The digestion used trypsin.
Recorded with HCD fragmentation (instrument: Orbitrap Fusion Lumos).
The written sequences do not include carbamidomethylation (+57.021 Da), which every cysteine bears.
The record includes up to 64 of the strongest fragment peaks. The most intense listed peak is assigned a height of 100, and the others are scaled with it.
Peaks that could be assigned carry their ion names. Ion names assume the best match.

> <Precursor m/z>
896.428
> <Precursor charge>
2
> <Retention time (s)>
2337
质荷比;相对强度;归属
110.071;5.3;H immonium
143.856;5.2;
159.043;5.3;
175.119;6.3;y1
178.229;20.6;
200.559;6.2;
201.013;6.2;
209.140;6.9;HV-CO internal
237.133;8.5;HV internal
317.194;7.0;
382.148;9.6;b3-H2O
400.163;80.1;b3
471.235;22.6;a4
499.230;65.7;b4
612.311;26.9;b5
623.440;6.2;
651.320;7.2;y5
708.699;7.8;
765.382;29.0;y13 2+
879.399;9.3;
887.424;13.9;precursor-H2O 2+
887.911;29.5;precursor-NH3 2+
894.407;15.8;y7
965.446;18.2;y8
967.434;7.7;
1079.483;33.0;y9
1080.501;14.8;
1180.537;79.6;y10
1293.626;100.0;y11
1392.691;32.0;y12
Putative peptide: FDHVITNANENYQAR - very strong
Chemical formula: C77H114N24O26
Intensity explained: 86%
Neutral mass: 1790.841 Da
Residues whose order the peaks leave open: F1-D2, N9-E10, N11-A14